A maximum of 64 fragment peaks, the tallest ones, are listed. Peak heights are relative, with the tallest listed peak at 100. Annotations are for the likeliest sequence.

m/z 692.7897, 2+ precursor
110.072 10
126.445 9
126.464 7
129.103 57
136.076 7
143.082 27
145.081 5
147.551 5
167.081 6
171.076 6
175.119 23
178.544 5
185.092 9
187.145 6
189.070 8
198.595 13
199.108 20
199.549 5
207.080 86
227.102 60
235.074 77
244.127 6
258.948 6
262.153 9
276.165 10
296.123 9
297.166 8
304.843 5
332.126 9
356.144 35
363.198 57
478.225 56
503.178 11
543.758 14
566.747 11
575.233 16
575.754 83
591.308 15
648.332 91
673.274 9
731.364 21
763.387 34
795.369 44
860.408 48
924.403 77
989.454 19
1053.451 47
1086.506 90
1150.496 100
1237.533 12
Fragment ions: 175.119 -> y1 +R, 262.153 -> y2 +S, 363.198 -> y3 +T, 478.225 -> y4 +D, 591.308 -> y5 +I, 648.332 -> y6 +G, 795.369 -> y7 +M(+15.99), 924.403 -> y8 +E, 1053.451 -> y9 +E, 1150.496 -> y10 +P, 575.754 -> y10²⁺, 1237.533 -> y11 +S, 235.074 -> b2 +M(+15.99)S, 332.126 -> b3 +P, 731.364 -> y7-CH4SO, 860.408 -> y8-CH4SO, 989.454 -> y9-CH4SO, 1086.506 -> y10-CH4SO, 543.758 -> y10-CH4SO²⁺, 566.747 -> y10-H2O²⁺, 171.076 -> b2-CH4SO, 207.080 -> a2, 167.081 -> int. SP-H2O, 185.092 -> int. SP, 199.108 -> int. PE-CO, 227.102 -> int. PE, 356.144 -> int. PEE, 503.178 -> int. PEEM(+15.99)
Candidate: M(+15.99)SPEEM(+15.99)GIDTSR [99%]
Modified residues: oxidation on M1 and oxidation on M6 | Elemental formula: C53H89N15O24S2 | Intensity explained: 81% | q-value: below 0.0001

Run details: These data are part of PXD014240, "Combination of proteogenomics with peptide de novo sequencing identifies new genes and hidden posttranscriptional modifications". Organism of origin: Sordaria macrospora. The protein sample was treated with trypsin for digestion.